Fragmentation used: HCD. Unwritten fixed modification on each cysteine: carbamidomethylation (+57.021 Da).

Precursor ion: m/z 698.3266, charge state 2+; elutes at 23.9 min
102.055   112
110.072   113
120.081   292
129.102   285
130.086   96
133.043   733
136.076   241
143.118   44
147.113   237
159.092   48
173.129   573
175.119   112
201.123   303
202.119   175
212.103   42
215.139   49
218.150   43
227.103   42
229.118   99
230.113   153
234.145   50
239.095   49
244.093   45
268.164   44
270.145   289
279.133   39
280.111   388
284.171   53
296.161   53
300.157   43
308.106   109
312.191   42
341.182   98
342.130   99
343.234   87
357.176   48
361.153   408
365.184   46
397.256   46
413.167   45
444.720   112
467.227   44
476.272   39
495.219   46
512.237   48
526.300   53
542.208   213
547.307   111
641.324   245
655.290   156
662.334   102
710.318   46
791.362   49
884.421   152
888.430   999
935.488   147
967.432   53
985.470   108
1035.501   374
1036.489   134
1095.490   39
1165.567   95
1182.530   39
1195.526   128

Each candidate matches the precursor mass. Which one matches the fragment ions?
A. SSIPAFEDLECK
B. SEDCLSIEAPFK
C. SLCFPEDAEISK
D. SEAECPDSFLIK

SLCFPEDAEISK, candidate C.

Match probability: 99%
Interpreted peaks: y1 (147.11) | y2 (234.15) | y4 (476.27) | y5 (547.31) | y6 (662.33) | y8 (888.43) | y8++ (444.72) | y9 (1035.50) | y10 (1195.53) | b2 (201.12) | b3 (361.15) | y1-H2O (129.10) | y1-NH3 (130.09) | a2 (173.13) | int(PE) (227.10) | int(CF-CO) (280.11) | int(CF) (308.11) | int(PED) (342.13) | int(PEDA) (413.17) | int(PEDAE) (542.21) | int(PEDAEI) (655.29) | imm(E) (102.06) | imm(F) (120.08) | imm(C(cam)) (133.04)